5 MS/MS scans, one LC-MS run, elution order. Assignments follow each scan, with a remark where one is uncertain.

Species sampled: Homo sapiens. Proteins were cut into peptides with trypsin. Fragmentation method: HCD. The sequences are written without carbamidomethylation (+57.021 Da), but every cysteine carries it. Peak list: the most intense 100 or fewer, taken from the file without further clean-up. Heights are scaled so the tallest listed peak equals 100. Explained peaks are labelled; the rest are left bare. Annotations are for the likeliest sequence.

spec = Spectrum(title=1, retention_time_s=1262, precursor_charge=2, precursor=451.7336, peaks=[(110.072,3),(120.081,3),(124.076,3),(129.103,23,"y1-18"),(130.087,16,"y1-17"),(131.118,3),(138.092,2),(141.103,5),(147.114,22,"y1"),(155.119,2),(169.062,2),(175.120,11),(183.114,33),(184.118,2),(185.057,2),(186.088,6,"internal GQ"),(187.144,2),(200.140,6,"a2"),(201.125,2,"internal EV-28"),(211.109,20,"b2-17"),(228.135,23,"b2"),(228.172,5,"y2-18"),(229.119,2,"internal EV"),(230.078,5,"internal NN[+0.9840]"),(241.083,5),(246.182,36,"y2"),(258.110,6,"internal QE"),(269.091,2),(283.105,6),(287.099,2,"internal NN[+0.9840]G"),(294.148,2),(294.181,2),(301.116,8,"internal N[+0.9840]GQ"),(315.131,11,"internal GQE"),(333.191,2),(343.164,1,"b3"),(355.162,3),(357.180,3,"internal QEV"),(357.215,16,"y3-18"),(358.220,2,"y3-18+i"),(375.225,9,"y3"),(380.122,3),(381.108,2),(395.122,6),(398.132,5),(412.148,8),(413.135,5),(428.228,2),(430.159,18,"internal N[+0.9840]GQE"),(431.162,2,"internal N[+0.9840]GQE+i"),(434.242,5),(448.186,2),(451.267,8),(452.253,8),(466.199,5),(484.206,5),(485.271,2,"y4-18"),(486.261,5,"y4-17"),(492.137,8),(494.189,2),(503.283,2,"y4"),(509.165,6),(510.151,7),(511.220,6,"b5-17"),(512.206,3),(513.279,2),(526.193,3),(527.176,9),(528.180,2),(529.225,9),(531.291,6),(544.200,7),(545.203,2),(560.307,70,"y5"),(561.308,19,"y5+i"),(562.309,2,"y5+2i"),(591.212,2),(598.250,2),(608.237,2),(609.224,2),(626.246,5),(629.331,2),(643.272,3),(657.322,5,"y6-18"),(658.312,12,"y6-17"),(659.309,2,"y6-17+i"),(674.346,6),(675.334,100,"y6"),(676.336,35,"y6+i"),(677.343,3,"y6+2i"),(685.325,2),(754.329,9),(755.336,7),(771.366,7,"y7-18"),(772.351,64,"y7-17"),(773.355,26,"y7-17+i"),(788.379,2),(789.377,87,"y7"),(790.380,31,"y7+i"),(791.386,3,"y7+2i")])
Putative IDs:
1) INN[+0.9840]GQEVK, probability 99%
Calculated monoisotopic mass: 901.4505 Da
Bonds covered: 7 of 7

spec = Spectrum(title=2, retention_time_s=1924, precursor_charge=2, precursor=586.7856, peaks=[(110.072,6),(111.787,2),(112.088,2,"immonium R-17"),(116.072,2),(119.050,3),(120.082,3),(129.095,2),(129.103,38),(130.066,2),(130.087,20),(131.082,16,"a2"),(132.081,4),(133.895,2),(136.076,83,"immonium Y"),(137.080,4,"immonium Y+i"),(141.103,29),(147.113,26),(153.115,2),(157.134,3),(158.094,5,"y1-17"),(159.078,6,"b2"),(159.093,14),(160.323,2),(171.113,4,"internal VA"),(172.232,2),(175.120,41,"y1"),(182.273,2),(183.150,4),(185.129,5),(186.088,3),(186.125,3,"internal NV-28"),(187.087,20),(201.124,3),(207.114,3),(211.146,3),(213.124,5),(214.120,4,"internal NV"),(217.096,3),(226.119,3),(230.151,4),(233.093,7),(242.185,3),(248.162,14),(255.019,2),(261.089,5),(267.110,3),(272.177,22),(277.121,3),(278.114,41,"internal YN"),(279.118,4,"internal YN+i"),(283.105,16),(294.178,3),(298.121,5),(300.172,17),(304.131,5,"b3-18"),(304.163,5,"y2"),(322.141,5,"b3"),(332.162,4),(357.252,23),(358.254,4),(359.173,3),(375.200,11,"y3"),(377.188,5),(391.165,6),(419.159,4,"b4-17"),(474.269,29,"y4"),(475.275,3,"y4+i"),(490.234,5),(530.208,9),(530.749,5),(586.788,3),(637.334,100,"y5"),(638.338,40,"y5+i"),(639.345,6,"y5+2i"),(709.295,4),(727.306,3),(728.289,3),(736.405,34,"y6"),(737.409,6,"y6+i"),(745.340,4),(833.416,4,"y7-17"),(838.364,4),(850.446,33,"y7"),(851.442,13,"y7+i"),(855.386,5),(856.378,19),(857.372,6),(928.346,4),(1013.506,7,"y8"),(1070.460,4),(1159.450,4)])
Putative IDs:
1) SAYNVYVAER with an M+1 precursor, probability 75%
2) SAYN[+0.9840]VYVAER, probability 10%
Deamidation and a 13C precursor both add about 1 Da.

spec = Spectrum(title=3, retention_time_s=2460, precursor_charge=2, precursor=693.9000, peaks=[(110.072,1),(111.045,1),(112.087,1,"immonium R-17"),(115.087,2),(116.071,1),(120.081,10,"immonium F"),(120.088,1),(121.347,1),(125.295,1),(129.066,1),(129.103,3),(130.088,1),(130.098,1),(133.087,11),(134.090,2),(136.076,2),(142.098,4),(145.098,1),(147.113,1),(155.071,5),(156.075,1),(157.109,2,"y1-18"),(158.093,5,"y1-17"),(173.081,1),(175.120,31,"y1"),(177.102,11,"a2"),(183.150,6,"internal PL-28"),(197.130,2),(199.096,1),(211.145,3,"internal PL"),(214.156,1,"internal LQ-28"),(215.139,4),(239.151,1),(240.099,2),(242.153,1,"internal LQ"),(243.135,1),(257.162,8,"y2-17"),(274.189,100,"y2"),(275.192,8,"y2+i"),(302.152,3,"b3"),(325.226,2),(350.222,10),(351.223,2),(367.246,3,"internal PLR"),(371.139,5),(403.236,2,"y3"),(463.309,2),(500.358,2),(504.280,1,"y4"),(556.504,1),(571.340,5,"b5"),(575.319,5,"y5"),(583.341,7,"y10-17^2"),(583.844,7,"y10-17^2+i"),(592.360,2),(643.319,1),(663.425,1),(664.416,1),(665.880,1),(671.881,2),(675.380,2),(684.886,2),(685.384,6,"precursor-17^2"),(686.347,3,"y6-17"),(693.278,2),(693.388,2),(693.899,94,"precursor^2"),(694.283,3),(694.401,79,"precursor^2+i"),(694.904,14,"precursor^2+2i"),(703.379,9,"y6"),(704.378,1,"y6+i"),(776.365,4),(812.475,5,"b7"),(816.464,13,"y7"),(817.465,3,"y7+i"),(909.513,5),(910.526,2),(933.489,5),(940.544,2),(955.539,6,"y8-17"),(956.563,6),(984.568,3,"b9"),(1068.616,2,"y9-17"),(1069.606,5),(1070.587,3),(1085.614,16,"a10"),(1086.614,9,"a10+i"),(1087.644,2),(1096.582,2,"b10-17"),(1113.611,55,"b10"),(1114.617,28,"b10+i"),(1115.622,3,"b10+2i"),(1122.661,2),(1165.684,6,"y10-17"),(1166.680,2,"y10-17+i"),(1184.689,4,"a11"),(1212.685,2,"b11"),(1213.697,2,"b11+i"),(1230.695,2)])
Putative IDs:
1) GFPLRLQATEVR, probability 99%
Calculated monoisotopic mass: 1385.7779 Da
Bonds covered: 8 of 11

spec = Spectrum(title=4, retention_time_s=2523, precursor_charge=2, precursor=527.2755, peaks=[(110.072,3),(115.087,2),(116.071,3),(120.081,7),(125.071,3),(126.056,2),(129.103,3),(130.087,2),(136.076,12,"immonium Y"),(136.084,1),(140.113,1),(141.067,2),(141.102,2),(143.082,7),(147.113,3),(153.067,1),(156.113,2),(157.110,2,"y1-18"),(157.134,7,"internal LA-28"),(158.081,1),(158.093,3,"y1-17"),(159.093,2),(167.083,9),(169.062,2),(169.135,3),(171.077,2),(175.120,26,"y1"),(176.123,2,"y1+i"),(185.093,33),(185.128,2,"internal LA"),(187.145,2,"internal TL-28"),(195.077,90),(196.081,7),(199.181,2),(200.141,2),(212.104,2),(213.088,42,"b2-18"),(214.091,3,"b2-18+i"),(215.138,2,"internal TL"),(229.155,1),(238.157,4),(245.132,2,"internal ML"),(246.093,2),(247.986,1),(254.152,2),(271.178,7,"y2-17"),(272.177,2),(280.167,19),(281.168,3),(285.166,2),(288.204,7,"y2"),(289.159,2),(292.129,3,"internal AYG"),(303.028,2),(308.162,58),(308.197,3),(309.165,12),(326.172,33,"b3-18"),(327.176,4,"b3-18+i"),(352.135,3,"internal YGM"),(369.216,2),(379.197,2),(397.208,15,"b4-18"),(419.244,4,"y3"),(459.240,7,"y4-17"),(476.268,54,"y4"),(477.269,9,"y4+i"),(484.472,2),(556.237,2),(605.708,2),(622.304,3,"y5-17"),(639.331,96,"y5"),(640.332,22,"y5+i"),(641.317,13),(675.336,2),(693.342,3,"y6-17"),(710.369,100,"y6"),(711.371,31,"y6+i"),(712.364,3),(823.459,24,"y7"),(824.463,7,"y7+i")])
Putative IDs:
1) [+42.0106]-STLAYGMLR, probability 99%
Calculated monoisotopic mass: 1052.5325 Da
Bonds covered: 7 of 8

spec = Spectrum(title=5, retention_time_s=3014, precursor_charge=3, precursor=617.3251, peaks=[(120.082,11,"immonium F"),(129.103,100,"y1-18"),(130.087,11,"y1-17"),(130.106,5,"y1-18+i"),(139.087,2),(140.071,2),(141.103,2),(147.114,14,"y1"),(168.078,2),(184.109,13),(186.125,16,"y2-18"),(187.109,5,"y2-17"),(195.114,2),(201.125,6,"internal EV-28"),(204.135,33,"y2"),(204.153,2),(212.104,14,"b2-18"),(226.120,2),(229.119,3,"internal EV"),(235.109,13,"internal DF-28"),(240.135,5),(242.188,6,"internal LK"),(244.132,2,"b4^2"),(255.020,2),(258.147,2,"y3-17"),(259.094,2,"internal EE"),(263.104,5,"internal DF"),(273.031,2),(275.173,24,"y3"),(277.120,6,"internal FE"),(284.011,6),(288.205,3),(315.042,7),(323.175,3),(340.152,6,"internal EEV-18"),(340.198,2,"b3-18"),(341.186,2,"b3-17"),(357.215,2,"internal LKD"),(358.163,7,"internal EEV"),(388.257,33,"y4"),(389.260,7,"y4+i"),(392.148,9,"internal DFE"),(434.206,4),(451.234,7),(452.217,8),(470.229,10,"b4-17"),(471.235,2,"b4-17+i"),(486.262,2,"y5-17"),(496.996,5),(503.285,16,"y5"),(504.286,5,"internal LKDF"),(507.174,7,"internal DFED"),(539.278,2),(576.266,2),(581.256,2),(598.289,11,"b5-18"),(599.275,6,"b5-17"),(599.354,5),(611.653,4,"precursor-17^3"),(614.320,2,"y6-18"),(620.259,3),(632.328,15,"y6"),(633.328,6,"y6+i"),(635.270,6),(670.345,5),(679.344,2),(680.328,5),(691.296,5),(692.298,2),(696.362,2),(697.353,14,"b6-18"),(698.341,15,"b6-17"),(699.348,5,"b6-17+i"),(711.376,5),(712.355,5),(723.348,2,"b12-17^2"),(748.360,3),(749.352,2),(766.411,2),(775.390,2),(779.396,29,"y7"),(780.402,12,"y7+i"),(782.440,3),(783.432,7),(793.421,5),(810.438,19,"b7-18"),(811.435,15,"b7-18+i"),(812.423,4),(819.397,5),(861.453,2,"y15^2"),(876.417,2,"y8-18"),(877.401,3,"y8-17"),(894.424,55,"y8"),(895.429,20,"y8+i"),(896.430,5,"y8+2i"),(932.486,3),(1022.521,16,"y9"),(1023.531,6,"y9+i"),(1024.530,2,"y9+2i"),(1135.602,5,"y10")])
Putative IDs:
1) QTKEEVLKDFEDLAGK, probability 99%
Calculated monoisotopic mass: 1848.9469 Da
Bonds covered: 12 of 15